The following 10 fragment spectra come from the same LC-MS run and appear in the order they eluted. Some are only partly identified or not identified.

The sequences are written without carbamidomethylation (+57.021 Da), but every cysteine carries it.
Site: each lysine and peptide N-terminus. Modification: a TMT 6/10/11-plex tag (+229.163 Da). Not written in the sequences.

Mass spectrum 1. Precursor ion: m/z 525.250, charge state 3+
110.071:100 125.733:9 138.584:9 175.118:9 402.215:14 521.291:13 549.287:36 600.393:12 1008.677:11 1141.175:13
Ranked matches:
#1 DGFHTLQY[+79.9663]QR - 75%
#2 DGFHT[+79.9663]LQYQR - 15%
Matched peaks (first sequence):
| m/z | ion |
|---|---|
| 110.07 | immonium H |
| 175.12 | y1 |
| 402.22 | b2 |
| 521.29 | a3 |
| 549.29 | b3 |

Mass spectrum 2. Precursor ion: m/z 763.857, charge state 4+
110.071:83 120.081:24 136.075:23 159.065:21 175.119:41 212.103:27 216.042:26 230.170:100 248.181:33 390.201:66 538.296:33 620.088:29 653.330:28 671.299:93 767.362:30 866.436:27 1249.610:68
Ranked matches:
#1 CPS[+79.9663]DPY[+79.9663]KHSLPSQAVNDSYLR - 60%
#2 CPS[+79.9663]DPYKHS[+79.9663]LPSQAVNDSYLR - 20%
#3 CPSDPY[+79.9663]KHS[+79.9663]LPSQAVNDSYLR - 5%
Matched peaks (first sequence):
| m/z | ion |
|---|---|
| 110.07 | immonium H |
| 136.08 | immonium Y |
| 175.12 | y1 |
| 216.04 | immonium Y(ph) |
| 230.17 | intact tag |
| 390.20 | b1 |
| 538.30 | y4 |
| 653.33 | y5 |
| 671.30 | b4-H3PO4 |
| 767.36 | y6 |
| 866.44 | y7 |
| 1249.61 | y11 |

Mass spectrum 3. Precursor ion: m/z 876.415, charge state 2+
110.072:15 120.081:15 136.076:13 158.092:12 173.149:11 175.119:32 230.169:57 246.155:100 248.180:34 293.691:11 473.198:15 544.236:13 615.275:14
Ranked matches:
#1 Y[+79.9663]AAVTQFEATDAR - 90%
Matched peaks:
| m/z | ion |
|---|---|
| 120.08 | immonium F |
| 136.08 | immonium Y |
| 158.09 | y1-NH3 |
| 175.12 | y1 |
| 230.17 | intact tag |
| 246.16 | y2 |
| 473.20 | b1 |
| 544.24 | b2 |
| 615.28 | b3 |

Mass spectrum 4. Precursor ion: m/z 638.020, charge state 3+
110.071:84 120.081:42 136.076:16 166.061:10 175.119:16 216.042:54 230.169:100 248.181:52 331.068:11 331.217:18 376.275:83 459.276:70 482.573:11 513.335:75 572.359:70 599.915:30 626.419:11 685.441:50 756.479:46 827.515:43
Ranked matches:
#1 TQILAASY[+79.9663]ELHK - 90%
#2 TQILAAS[+79.9663]YELHK - 5%
Matched peaks (first sequence):
| m/z | ion |
|---|---|
| 110.07 | immonium H |
| 136.08 | immonium Y |
| 216.04 | immonium Y(ph) |
| 230.17 | intact tag |
| 331.07 | internal SY[+79.9663] |
| 331.22 | b1 |
| 376.28 | y1 |
| 459.28 | b2 |
| 513.34 | y2 |
| 572.36 | b3 |
| 626.42 | y3 |
| 685.44 | b4 |
| 756.48 | b5 |
| 827.52 | b6 |

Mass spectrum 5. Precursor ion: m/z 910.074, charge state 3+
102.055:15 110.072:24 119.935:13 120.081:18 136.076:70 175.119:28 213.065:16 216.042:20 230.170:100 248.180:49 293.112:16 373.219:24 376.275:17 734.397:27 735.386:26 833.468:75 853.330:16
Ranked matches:
#1 VGQGYVY[+79.9663]EAAQTEQDEYDTPR - 30%
#2 VGQGYVYEAAQTEQDEY[+79.9663]DTPR - 25%
Matched peaks (first sequence):
| m/z | ion |
|---|---|
| 102.06 | immonium E |
| 136.08 | immonium Y |
| 175.12 | y1 |
| 216.04 | immonium Y(ph) |
| 230.17 | intact tag |
| 293.11 | internal EY |
| 373.22 | y3 |
| 734.40 | b5 |
| 833.47 | b6 |

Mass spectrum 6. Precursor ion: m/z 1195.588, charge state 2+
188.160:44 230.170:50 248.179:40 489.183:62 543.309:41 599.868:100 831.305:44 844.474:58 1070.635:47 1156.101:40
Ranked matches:
#1 GAGQTVTIIAQYQPEDY[+79.9663]AR - 60%
Matched peaks:
| m/z | ion |
|---|---|
| 230.17 | intact tag |
| 489.18 | y3 |
| 543.31 | b4 |
| 844.47 | b7 |
| 1070.64 | b9 |

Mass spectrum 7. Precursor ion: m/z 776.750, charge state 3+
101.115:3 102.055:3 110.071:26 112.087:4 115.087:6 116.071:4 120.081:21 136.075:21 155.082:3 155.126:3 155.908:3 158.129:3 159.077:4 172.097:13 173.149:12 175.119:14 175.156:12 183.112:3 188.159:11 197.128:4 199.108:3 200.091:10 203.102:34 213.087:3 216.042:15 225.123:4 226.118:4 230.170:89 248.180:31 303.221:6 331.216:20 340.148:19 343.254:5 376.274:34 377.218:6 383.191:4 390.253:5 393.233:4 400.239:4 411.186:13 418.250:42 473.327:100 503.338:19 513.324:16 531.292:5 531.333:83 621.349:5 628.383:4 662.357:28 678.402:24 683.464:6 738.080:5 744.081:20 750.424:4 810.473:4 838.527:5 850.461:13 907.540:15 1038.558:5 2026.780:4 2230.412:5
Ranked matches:
#1 TSLPPIS[+79.9663]PGRY[+79.9663]SPIPK - 90%
#2 TSLPPIS[+79.9663]PGRYS[+79.9663]PIPK - 5%
Matched peaks (first sequence):
| m/z | ion |
|---|---|
| 112.09 | immonium R-NH3 |
| 136.08 | immonium Y |
| 155.08 | internal PG |
| 216.04 | immonium Y(ph) |
| 230.17 | intact tag |
| 303.22 | a1 |
| 331.22 | b1 |
| 376.27 | y1 |
| 390.25 | a2 |
| 400.24 | b2-H2O |
| 418.25 | b2 |
| 473.33 | y2 |
| 503.34 | a3 |
| 513.32 | b3-H2O |
| 531.33 | b3 |
| 628.38 | b4 |
| 662.36 | y9^2 |
| 683.46 | y4 |
| 744.08 | precursor-H3PO4^3 |
| 838.53 | b6 |
| 850.46 | y13-H3PO4^2 |
| 907.54 | b7-H3PO4 |

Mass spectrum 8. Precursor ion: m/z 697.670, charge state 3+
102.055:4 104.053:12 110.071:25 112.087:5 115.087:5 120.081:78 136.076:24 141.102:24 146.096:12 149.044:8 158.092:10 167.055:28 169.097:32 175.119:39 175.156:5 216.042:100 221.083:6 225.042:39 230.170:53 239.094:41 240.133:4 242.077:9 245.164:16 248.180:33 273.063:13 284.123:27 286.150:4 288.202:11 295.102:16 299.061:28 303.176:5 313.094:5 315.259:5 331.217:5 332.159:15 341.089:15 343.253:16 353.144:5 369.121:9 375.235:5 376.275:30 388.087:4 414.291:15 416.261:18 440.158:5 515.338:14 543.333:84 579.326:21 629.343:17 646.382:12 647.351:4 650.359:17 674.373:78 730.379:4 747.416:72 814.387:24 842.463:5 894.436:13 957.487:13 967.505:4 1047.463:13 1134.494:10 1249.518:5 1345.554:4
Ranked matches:
#1 LAEMPADSGY[+79.9663]PAYLGAR - 98%
Matched peaks:
| m/z | ion |
|---|---|
| 102.06 | immonium E |
| 104.05 | immonium M |
| 112.09 | immonium R-NH3 |
| 136.08 | immonium Y |
| 158.09 | y1-NH3 |
| 175.12 | y1 |
| 216.04 | immonium Y(ph) |
| 230.17 | intact tag |
| 284.12 | internal PAD |
| 286.15 | y3-NH3 |
| 303.18 | y3 |
| 315.26 | a1 |
| 332.16 | internal PAY |
| 343.25 | b1 |
| 388.09 | internal SGY[+79.9663] |
| 414.29 | b2 |
| 416.26 | y4 |
| 515.34 | a3 |
| 543.33 | b3 |
| 579.33 | y5 |
| 646.38 | a4 |
| 650.36 | y6 |
| 674.37 | b4 |
| 730.38 | y7-NH3 |
| 747.42 | y7 |
| 842.46 | b6 |
| 957.49 | b7 |
| 1047.46 | y9 |
| 1134.49 | y10 |
| 1249.52 | y11 |

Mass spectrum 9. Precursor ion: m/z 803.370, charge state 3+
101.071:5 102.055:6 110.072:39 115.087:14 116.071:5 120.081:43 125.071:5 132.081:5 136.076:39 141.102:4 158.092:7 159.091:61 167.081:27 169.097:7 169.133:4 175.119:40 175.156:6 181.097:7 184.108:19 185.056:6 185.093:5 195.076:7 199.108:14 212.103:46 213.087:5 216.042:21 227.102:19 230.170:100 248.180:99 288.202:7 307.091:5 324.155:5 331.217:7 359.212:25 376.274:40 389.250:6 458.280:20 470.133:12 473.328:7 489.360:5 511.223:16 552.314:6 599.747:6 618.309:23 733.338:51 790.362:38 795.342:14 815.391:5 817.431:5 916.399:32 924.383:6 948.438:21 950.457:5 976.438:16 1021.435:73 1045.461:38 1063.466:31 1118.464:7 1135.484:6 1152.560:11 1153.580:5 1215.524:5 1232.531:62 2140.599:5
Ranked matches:
#1 EVCDGWSLPNPEY[+79.9663]YTLR - 90%
#2 EVCDGWSLPNPEYY[+79.9663]TLR - 10%
Matched peaks (first sequence):
| m/z | ion |
|---|---|
| 102.06 | immonium E |
| 136.08 | immonium Y |
| 158.09 | y1-NH3 |
| 159.09 | immonium W |
| 175.12 | y1 |
| 184.11 | internal PN-CO |
| 199.11 | internal PE-CO |
| 212.10 | internal PN |
| 216.04 | immonium Y(ph) |
| 227.10 | internal PE |
| 230.17 | intact tag |
| 288.20 | y2 |
| 331.22 | a1 |
| 359.21 | b1 |
| 389.25 | y3 |
| 458.28 | b2 |
| 470.13 | internal PEY[+79.9663] |
| 511.22 | y7^2 |
| 552.31 | y4 |
| 618.31 | b3 |
| 733.34 | b4 |
| 790.36 | b5 |
| 795.34 | y5 |
| 924.38 | y6 |
| 948.44 | a6 |
| 976.44 | b6 |
| 1021.44 | y7 |
| 1045.46 | b7-H2O |
| 1063.47 | b7 |
| 1135.48 | y8 |
| 1232.53 | y9 |

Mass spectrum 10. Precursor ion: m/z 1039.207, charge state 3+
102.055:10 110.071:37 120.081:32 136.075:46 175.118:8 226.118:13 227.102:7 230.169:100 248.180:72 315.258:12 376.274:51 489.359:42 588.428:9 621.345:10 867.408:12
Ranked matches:
#1 IYDMDKDGY[+79.9663]ISNGELFQVLK - 80%
#2 IYDMDKDGYIS[+79.9663]NGELFQVLK - 5%
Matched peaks (first sequence):
| m/z | ion |
|---|---|
| 102.06 | immonium E |
| 120.08 | immonium F |
| 136.08 | immonium Y |
| 230.17 | intact tag |
| 315.26 | a1 |
| 376.27 | y1 |
| 489.36 | y2 |
| 588.43 | y3 |
| 621.35 | b3 |
| 867.41 | b5 |

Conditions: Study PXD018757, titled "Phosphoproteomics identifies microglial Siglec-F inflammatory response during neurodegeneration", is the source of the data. The sample material stems from Mus musculus. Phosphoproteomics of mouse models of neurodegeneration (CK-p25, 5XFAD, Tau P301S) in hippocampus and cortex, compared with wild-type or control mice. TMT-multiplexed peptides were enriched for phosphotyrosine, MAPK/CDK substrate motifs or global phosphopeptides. Sample details: method: TMT labelled, phosphopeptide enrichment, LC-MS/MS; extract: phosphotyrosine enrichment. Enzymatic digestion was performed using trypsin. Fragmentation method: HCD.